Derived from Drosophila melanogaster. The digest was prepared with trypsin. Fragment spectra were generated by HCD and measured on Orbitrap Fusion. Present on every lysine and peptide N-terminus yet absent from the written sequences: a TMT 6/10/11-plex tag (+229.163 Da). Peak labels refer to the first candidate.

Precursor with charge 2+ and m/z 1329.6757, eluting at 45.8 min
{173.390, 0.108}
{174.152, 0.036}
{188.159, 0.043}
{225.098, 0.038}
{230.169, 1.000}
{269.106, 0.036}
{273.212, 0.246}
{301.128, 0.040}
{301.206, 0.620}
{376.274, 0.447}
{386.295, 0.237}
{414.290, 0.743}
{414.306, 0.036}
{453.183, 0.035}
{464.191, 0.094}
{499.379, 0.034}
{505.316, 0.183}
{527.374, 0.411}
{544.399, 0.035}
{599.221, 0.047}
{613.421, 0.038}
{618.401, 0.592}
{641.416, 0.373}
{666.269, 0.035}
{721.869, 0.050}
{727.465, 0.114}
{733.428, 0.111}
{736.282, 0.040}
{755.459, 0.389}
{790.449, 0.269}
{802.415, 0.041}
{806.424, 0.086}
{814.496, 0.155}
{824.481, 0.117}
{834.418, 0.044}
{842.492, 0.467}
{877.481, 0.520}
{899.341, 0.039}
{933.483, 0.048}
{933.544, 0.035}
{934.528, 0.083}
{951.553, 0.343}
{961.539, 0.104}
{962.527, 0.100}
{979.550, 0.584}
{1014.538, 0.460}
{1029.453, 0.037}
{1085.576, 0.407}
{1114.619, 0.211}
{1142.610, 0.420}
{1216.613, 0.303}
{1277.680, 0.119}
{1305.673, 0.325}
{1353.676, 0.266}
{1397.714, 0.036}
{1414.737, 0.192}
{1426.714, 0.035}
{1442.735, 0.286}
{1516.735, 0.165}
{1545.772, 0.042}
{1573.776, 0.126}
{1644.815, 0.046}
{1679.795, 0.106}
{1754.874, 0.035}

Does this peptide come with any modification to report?
No, there is none to report.

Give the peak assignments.
y1 +K (376.274); y2 +E (505.316); y3 +L (618.401); y4 +D (733.428); y5 +G (790.449); y6 +S (877.481); y7 +H (1014.538); y8 +A (1085.576); y9 +M (1216.613); y10 +H (1353.676); y11 +Y (1516.735); y12 +Y (1679.795); b1 +A (301.206); b2 +L (414.290); b3 +L (527.374); b4 +N (641.416); b5 +N (755.459); b6 +S (842.492); b7 +H (979.550); b8 +Y (1142.610); b9 +Y (1305.673); b10 +H (1442.735); b10(2+) (721.869); b11 +M (1573.776); b12 +A (1644.815); b6-18 (824.481); b7-18 (961.539); b7-17 (962.527); a1 (273.212); a2 (386.295); a3 (499.379); a4 (613.421); a5 (727.465); a6 (814.496); a7 (951.553); a8 (1114.619); a9 (1277.680); a10 (1414.737); a11 (1545.772); SH internal (225.098); HM internal (269.106); HY internal (301.128); NNSH internal (453.183); HYY internal (464.191); intact tag (230.169)

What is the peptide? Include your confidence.
ALLNNSHYYHMAHSGDLEK (99%)

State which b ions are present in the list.
b1, b2, b3, b4, b5, b6, b7, b8, b9, b10, b11 and b12.